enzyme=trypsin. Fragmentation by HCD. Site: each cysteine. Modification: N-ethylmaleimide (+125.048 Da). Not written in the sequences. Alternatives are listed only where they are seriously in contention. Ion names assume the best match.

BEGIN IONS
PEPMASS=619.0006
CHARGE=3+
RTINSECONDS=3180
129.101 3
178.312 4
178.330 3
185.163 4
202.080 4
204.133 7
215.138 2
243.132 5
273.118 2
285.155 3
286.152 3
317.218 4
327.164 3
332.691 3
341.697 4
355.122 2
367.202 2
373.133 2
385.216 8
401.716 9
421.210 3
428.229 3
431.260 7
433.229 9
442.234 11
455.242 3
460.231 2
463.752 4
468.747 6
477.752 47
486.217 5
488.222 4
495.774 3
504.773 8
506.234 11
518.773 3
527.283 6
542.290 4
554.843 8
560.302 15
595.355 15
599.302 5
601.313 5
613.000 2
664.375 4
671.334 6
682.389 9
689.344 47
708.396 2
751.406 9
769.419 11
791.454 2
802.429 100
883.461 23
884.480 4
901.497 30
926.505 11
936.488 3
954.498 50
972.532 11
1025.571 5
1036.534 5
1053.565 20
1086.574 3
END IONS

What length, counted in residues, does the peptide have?
Peptide length = 17 residues.

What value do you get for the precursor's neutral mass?
1853.980 Da, obtained as 3 × (m/z − 1.00728).

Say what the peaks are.
y7 at 802.429, b9 at 954.498, y6 at 689.344, b9²⁺ at 477.752, y8 at 901.497, b8 at 883.461, b10 at 1053.565, y5 at 560.302, b5 at 595.355, a9 at 926.505, b8²⁺ at 442.234, b7 at 769.419, y9 at 972.532, b6 at 682.389, y7²⁺ at 401.716, b7-H2O at 751.406, b8-H2O²⁺ at 433.229, b3 at 385.216, y2 at 204.133, y4 at 431.260, b9-H2O²⁺ at 468.747, b10²⁺ at 527.283, y6-H2O at 671.334, internal IEEN at 486.217, internal IE at 243.132, b10-NH3 at 1036.534, a10 at 1025.571, y3 at 317.218, internal SN at 202.080, b6²⁺ at 341.697, b6-H2O at 664.375, y5-H2O at 542.290, y1-H2O at 129.101, y10 at 1086.574, internal NAV at 285.155, b2 at 286.152, b6-H2O²⁺ at 332.691, b9-H2O at 936.488, b10-NH3²⁺ at 518.773, internal SNA at 273.118, internal IE-CO at 215.138, internal EEN at 373.133, internal EEN-H2O at 355.122, p-H2O³⁺ at 613.000

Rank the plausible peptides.
  Q(deam)RVPLSSNAVIEENLGK, very strong, 99%